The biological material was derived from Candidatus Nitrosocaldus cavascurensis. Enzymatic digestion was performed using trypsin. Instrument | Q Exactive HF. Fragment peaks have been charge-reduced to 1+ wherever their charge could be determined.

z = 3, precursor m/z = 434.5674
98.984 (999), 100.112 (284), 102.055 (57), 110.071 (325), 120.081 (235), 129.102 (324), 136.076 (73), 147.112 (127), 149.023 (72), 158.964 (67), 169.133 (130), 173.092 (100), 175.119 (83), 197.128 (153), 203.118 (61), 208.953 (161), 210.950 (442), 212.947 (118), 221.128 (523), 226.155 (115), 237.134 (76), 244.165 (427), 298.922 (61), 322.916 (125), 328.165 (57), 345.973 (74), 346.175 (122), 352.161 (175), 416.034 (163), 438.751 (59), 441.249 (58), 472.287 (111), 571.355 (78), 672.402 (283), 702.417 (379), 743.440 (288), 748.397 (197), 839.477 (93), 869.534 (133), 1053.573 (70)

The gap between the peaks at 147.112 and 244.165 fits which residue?
A gap of 97.053 fits proline (P), residue mass 97.053.

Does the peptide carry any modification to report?
Negative.

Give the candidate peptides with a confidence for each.
  TFDVHPFTIPK (confidence 99%)

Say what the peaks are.
147.112: y(1) | 244.165: y(2) | 702.417: y(6) | 839.477: y(7) | 1053.573: y(9) | 129.102: y(1)-H2O | 226.155: y(2)-H2O | 221.128: a(2) | 328.165: int. PFT-H2O | 346.175: int. PFT | 352.161: int. DVH | 110.071: Imm-H | 120.081: Imm-F

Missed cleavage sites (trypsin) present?
It has none.

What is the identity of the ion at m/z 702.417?
For m/z 702.417, the assignment is y(6): the last 6 residues (PFTIPK), charge 1+.

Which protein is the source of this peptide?
A-type ATP synthase subunit I (NCAV_0070, A0A2K5ANQ4), residues 209 to 219.

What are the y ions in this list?
y1, y2, y6, y7 and y9.